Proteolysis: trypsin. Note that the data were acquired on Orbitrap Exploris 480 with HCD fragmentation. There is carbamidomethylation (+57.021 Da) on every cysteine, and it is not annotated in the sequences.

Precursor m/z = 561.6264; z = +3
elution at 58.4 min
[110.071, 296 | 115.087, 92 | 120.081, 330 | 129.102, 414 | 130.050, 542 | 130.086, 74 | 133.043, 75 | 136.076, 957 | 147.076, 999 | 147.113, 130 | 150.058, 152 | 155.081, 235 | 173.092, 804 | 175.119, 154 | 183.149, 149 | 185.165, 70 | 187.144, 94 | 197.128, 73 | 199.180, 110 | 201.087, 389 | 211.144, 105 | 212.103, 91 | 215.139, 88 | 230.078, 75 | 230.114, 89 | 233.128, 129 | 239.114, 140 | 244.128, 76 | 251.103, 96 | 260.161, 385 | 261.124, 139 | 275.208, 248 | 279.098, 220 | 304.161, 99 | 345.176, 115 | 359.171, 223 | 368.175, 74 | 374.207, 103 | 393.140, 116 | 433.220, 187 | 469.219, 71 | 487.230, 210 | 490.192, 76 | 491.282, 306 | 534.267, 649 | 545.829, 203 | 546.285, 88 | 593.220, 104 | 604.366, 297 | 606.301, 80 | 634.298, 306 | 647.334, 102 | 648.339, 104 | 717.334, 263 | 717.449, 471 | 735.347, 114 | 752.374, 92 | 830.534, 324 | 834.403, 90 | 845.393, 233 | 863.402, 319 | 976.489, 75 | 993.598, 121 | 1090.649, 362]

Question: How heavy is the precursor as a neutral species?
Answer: 1681.857 Da; that is (m/z − 1.00728) times 3.

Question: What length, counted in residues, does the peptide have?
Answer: Residues: 14.

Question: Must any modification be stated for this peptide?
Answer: The answer is no.

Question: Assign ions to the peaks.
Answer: 129.10 -> y1-H2O | 130.09 -> y1-NH3 | 136.08 -> immonium Y | 147.11 -> y1 | 173.09 -> a2 | 201.09 -> b2 | 275.21 -> y2 | 345.18 -> TDK internal | 374.21 -> PYI internal | 393.14 -> YDN internal | 490.19 -> YDNP internal | 491.28 -> y4 | 545.83 -> y9^2 | 593.22 -> b5 | 604.37 -> y5 | 717.45 -> y6 | 830.53 -> y7 | 993.60 -> y8 | 1090.65 -> y9

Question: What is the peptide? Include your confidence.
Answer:
1) AEYDNPYILITDKK (secure)